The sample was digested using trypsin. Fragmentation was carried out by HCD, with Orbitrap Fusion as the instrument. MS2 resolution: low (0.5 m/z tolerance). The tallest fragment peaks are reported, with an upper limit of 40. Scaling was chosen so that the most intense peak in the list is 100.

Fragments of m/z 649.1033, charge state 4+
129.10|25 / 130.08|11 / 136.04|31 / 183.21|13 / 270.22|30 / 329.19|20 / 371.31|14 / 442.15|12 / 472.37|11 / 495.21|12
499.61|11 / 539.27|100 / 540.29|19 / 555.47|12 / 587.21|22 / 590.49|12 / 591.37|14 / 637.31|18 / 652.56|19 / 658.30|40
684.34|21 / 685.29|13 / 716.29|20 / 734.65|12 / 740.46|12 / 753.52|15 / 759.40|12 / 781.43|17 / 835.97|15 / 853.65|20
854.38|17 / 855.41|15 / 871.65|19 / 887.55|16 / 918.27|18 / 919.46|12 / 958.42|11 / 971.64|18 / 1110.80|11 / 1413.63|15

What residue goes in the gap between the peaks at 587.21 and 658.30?
The spacing of 71.09 matches alanine (A), whose residue mass is 71.04.

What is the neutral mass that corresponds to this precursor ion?
First m/z − 1.00728, then × 4: 2592.384 Da.

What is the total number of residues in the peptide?
Length: 24 residues.

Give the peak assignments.
- a1, 129.10
- y5^2+, 270.22
- y3, 329.19
- y4, 442.15
- y5, 539.27
- y5 13C, 540.29
- b5, 587.21
- b6, 658.30
- b7, 759.40
- y7, 781.43
- b15^2+, 835.97
- y16^2+, 854.38
- b16^2+, 871.65
- b8, 887.55
- y17^2+, 918.27
- b9, 958.42
- b18^2+, 971.64
- b13, 1413.63

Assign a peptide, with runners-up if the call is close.
- RTESIATQAENLVKEAAELPLGPR | 99%

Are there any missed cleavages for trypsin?
The enzyme failed to cut after R1 and K14, giving a count of 2.

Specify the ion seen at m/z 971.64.
m/z 971.64 represents b18^2+, namely the first 18 residues (RTESIATQAENLVKEAAE), charge 2+.

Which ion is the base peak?
What appears at m/z 539.27 is y5, namely the last 5 residues (PLGPR), charge 1+.

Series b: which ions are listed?
b5, b6, b7, b8, b9, b13, b15, b16 and b18.